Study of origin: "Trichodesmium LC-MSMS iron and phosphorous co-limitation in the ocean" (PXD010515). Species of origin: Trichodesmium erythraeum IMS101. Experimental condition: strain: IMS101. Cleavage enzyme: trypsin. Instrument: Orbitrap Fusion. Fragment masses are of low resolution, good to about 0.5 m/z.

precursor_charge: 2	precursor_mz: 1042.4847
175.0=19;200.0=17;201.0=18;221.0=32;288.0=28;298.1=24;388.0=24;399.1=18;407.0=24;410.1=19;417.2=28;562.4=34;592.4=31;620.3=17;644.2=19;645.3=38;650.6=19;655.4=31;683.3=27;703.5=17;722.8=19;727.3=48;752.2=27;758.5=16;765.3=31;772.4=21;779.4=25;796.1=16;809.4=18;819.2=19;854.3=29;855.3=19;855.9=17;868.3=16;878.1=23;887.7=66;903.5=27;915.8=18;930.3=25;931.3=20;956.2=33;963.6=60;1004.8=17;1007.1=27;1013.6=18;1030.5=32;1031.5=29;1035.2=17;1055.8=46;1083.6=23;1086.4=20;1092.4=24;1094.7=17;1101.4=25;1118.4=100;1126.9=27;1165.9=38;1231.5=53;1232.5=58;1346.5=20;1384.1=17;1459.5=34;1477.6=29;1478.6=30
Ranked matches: {"YGADTVMDLSTGGGNLDEIR": "99%"}
Modifications: none | Formula: C86H138N24O34S | Theoretical neutral mass: 2082.9528 Da | Error: +1.0 ppm | Matched intensity: 26% | Bond coverage: 11 of 19 | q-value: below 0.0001 | Source protein: Phosphomethylpyrimidine synthase (thiC, Q111Z9) | Location: 103-122 | Species: Trichodesmium erythraeum | Order taken from the database: Y1-G2, A3-D4, T5-V6, S10-T11, G12-N15, L16-D17
Identified fragments:
175.0=19 y1;200.0=17 ?;201.0=18 ?;221.0=32 b2;288.0=28 y2;298.1=24 ?;388.0=24 ?;399.1=18 y3-H2O;407.0=24 b4;410.1=19 ?;417.2=28 y3;562.4=34 ?;592.4=31 ?;620.3=17 ?;644.2=19 ?;645.3=38 y5;650.6=19 ?;655.4=31 ?;683.3=27 ?;703.5=17 ?;722.8=19 ?;727.3=48 ?;752.2=27 ?;758.5=16 ?;765.3=31 ?;772.4=21 ?;779.4=25 ?;796.1=16 ?;809.4=18 ?;819.2=19 ?;854.3=29 ?;855.3=19 ?;855.9=17 ?;868.3=16 ?;878.1=23 ?;887.7=66 ?;903.5=27 ?;915.8=18 ?;930.3=25 y9;931.3=20 ?;956.2=33 ?;963.6=60 ?;1004.8=17 ?;1007.1=27 ?;1013.6=18 ?;1030.5=32 ?;1031.5=29 ?;1035.2=17 ?;1055.8=46 ?;1083.6=23 ?;1086.4=20 ?;1092.4=24 ?;1094.7=17 ?;1101.4=25 y11-NH3;1118.4=100 y11;1126.9=27 ?;1165.9=38 ?;1231.5=53 y12;1232.5=58 ?;1346.5=20 y13;1384.1=17 ?;1459.5=34 ?;1477.6=29 y14;1478.6=30 y14 M+1